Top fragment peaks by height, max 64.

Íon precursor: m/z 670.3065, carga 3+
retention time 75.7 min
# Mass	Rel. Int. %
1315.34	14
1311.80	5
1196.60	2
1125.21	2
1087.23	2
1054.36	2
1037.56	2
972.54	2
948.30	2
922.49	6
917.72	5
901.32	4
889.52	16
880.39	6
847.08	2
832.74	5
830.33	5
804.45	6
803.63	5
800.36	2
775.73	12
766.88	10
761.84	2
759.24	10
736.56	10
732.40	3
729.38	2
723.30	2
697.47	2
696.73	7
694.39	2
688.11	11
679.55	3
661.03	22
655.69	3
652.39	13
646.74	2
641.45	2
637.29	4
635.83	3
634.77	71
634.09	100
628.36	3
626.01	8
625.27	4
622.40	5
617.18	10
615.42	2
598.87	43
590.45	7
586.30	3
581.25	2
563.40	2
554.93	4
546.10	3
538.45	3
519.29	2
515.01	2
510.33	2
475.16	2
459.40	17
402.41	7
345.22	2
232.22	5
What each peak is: y2 = 232.22, y3 = 345.22, y4 = 402.41, y5 = 459.40, y6 = 622.40, y7 = 679.55, y8 = 736.56, y10 = 922.49, y11 = 1037.56, y11++ = 519.29, y12++ = 554.93, y13++ = 590.45, y14++ = 626.01, y15++ = 661.03, y17++ = 732.40, y19++ = 803.63, b6 = 475.16, b8 = 617.18, b10 = 759.24, b11 = 830.33, b12 = 901.32, b13 = 972.54, b16++ = 637.29, b19++ = 775.73, b20++ = 804.45, b22++ = 889.52, y15-H2O++ = 652.39, b16-H2O++ = 628.36, b19-H2O++ = 766.88, b22-H2O++ = 880.39, b9 or y16-H2O++ = 688.11
Candidates:
1. GGDSSAAAAAAAADGEGGYGGLGR, probability 99%
Mods: none
Calculated mass: 2007.8882 Da
Error: +4.7 ppm
Share of listed intensity explained: 42%
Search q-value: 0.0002
Protein: Major ampullate spidroin 3B variant 3 (MaSp3B3, A0A8X6WIM3)
Position in protein: 2141-2164

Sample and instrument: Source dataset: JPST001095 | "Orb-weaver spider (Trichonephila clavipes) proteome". The sample under study is from Trichonephila clavipes. Experimental condition: material: dragline silk. The protease here was trypsin. The instrument was LTQ Orbitrap. Fragment tolerance: 0.5 m/z.